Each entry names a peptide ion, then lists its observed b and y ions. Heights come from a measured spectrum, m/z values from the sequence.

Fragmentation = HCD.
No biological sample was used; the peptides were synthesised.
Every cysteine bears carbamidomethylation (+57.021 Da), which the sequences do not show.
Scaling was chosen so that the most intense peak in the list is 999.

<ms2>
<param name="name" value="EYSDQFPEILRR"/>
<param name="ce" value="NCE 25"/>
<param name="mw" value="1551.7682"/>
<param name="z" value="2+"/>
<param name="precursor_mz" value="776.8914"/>
<ms2>
  <p mz="175.119" intensity="125" assignment="y1"/>
  <p mz="293.113" intensity="15" assignment="b2"/>
  <p mz="392.245" intensity="23" assignment="y6^2"/>
  <p mz="465.780" intensity="20" assignment="y7^2"/>
  <p mz="529.809" intensity="999" assignment="y8^2"/>
  <p mz="557.388" intensity="78" assignment="y4"/>
  <p mz="587.322" intensity="21" assignment="y9^2"/>
  <p mz="630.838" intensity="47" assignment="y10^2"/>
  <p mz="712.370" intensity="256" assignment="y11^2"/>
  <p mz="770.299" intensity="46" assignment="b6"/>
  <p mz="783.484" intensity="85" assignment="y6"/>
  <p mz="930.552" intensity="27" assignment="y7"/>
  <p mz="996.395" intensity="17" assignment="b8"/>
  <p mz="1378.664" intensity="77" assignment="b11"/>
</ms2>
</ms2>

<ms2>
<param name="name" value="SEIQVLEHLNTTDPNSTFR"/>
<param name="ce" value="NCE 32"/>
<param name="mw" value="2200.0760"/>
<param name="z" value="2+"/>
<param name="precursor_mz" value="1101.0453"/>
<ms2>
  <p mz="175.119" intensity="52" assignment="y1"/>
  <p mz="217.082" intensity="109" assignment="b2"/>
  <p mz="322.187" intensity="18" assignment="y2"/>
  <p mz="330.166" intensity="120" assignment="b3"/>
  <p mz="423.235" intensity="16" assignment="y3"/>
  <p mz="458.225" intensity="135" assignment="b4"/>
  <p mz="510.267" intensity="18" assignment="y4"/>
  <p mz="557.293" intensity="133" assignment="b5"/>
  <p mz="624.310" intensity="7" assignment="y5"/>
  <p mz="670.377" intensity="47" assignment="b6"/>
  <p mz="701.839" intensity="55" assignment="y12^2"/>
  <p mz="721.363" intensity="999" assignment="y6"/>
  <p mz="766.360" intensity="13" assignment="y13^2"/>
  <p mz="799.420" intensity="42" assignment="b7"/>
  <p mz="822.902" intensity="19" assignment="y14^2"/>
  <p mz="836.390" intensity="43" assignment="y7"/>
  <p mz="872.437" intensity="28" assignment="y15^2"/>
  <p mz="936.466" intensity="119" assignment="y16^2"/>
  <p mz="936.479" intensity="119" assignment="b8"/>
  <p mz="993.008" intensity="27" assignment="y17^2"/>
  <p mz="1038.485" intensity="61" assignment="y9"/>
  <p mz="1049.563" intensity="70" assignment="b9"/>
  <p mz="1152.528" intensity="177" assignment="y10"/>
  <p mz="1163.605" intensity="28" assignment="b10"/>
  <p mz="1264.653" intensity="14" assignment="b11"/>
  <p mz="1265.612" intensity="155" assignment="y11"/>
  <p mz="1402.671" intensity="158" assignment="y12"/>
  <p mz="1480.728" intensity="114" assignment="b13"/>
  <p mz="1531.714" intensity="92" assignment="y13"/>
  <p mz="1644.798" intensity="80" assignment="y14"/>
  <p mz="1743.866" intensity="20" assignment="y15"/>
  <p mz="1871.925" intensity="6" assignment="y16"/>
</ms2>
</ms2>

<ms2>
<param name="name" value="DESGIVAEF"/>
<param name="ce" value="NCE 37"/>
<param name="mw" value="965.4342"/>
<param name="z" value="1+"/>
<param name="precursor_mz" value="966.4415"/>
<ms2>
  <p mz="166.086" intensity="128" assignment="y1"/>
  <p mz="245.077" intensity="999" assignment="b2"/>
  <p mz="295.129" intensity="31" assignment="y2"/>
  <p mz="332.109" intensity="296" assignment="b3"/>
  <p mz="366.166" intensity="21" assignment="y3"/>
  <p mz="389.130" intensity="876" assignment="b4"/>
  <p mz="502.214" intensity="225" assignment="b5"/>
  <p mz="601.283" intensity="27" assignment="b6"/>
</ms2>
</ms2>

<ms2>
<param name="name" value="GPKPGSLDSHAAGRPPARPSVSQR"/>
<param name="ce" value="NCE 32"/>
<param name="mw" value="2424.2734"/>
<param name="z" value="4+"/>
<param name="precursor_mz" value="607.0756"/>
<ms2>
  <p mz="155.081" intensity="100" assignment="b2"/>
  <p mz="175.119" intensity="15" assignment="y1"/>
  <p mz="283.176" intensity="67" assignment="b3"/>
  <p mz="380.229" intensity="8" assignment="b4"/>
  <p mz="488.746" intensity="5" assignment="b10^2"/>
  <p mz="524.265" intensity="6" assignment="b11^2"/>
  <p mz="524.283" intensity="6" assignment="b6"/>
  <p mz="547.807" intensity="25" assignment="y10^2"/>
  <p mz="558.636" intensity="86" assignment="y16^3"/>
  <p mz="634.673" intensity="11" assignment="y18^3"/>
  <p mz="663.684" intensity="18" assignment="y19^3"/>
  <p mz="673.363" intensity="17" assignment="y6"/>
  <p mz="682.691" intensity="71" assignment="y20^3"/>
  <p mz="689.887" intensity="8" assignment="y13^2"/>
  <p mz="715.042" intensity="999" assignment="y21^3"/>
  <p mz="752.394" intensity="22" assignment="b8"/>
  <p mz="757.740" intensity="48" assignment="y22^3"/>
  <p mz="837.451" intensity="7" assignment="y16^2"/>
</ms2>
</ms2>

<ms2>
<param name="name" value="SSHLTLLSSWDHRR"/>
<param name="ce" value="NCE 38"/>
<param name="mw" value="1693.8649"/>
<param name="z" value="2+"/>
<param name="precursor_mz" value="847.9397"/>
<ms2>
  <p mz="175.119" intensity="921" assignment="y1"/>
  <p mz="312.130" intensity="999" assignment="b3"/>
  <p mz="425.214" intensity="268" assignment="b4"/>
  <p mz="468.279" intensity="474" assignment="y3"/>
  <p mz="526.262" intensity="305" assignment="b5"/>
  <p mz="639.346" intensity="125" assignment="b6"/>
  <p mz="692.378" intensity="145" assignment="y11^2"/>
</ms2>
</ms2>

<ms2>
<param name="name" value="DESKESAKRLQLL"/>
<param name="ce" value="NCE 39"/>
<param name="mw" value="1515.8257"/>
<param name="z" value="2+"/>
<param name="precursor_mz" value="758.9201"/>
<ms2>
  <p mz="132.102" intensity="155" assignment="y1"/>
  <p mz="245.077" intensity="611" assignment="b2"/>
  <p mz="589.246" intensity="146" assignment="b5"/>
  <p mz="636.885" intensity="107" assignment="y11^2"/>
  <p mz="642.430" intensity="156" assignment="y5"/>
  <p mz="770.525" intensity="217" assignment="y6"/>
  <p mz="841.562" intensity="209" assignment="y7"/>
  <p mz="928.594" intensity="918" assignment="y8"/>
  <p mz="1057.636" intensity="999" assignment="y9"/>
  <p mz="1185.731" intensity="96" assignment="y10"/>
</ms2>
</ms2>

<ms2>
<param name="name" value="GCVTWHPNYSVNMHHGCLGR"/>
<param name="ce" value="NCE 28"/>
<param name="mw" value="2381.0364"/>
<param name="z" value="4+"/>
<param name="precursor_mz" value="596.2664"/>
<ms2>
  <p mz="175.119" intensity="31" assignment="y1"/>
  <p mz="218.059" intensity="504" assignment="b2"/>
  <p mz="317.128" intensity="31" assignment="b3"/>
  <p mz="350.171" intensity="90" assignment="y6^2"/>
  <p mz="418.175" intensity="29" assignment="b4"/>
  <p mz="418.701" intensity="18" assignment="y7^2"/>
  <p mz="541.243" intensity="50" assignment="y9^2"/>
  <p mz="547.917" intensity="87" assignment="y14^3"/>
  <p mz="562.277" intensity="130" assignment="y5"/>
  <p mz="590.777" intensity="24" assignment="y10^2"/>
  <p mz="593.604" intensity="347" assignment="y15^3"/>
  <p mz="634.293" intensity="57" assignment="y11^2"/>
  <p mz="655.630" intensity="142" assignment="y16^3"/>
  <p mz="689.313" intensity="708" assignment="y17^3"/>
  <p mz="699.336" intensity="150" assignment="y6"/>
  <p mz="715.824" intensity="62" assignment="y12^2"/>
  <p mz="722.335" intensity="999" assignment="y18^3"/>
  <p mz="772.846" intensity="65" assignment="y13^2"/>
  <p mz="821.372" intensity="930" assignment="y14^2"/>
  <p mz="836.394" intensity="29" assignment="y7"/>
  <p mz="889.902" intensity="78" assignment="y15^2"/>
  <p mz="982.941" intensity="20" assignment="y16^2"/>
  <p mz="1081.478" intensity="26" assignment="y9"/>
</ms2>
</ms2>

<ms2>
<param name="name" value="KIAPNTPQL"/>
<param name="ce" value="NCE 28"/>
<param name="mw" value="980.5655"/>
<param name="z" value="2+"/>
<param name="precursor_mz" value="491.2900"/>
<ms2>
  <p mz="132.102" intensity="310" assignment="y1"/>
  <p mz="242.186" intensity="80" assignment="b2"/>
  <p mz="260.160" intensity="123" assignment="y2"/>
  <p mz="313.187" intensity="48" assignment="b6^2"/>
  <p mz="313.223" intensity="697" assignment="b3"/>
  <p mz="357.213" intensity="927" assignment="y3"/>
  <p mz="361.713" intensity="60" assignment="b7^2"/>
  <p mz="410.276" intensity="21" assignment="b4"/>
  <p mz="425.743" intensity="47" assignment="b8^2"/>
  <p mz="458.261" intensity="130" assignment="y4"/>
  <p mz="524.319" intensity="158" assignment="b5"/>
  <p mz="572.304" intensity="15" assignment="y5"/>
  <p mz="625.367" intensity="999" assignment="b6"/>
  <p mz="669.357" intensity="481" assignment="y6"/>
  <p mz="722.420" intensity="124" assignment="b7"/>
  <p mz="740.394" intensity="139" assignment="y7"/>
  <p mz="850.478" intensity="528" assignment="b8"/>
</ms2>
</ms2>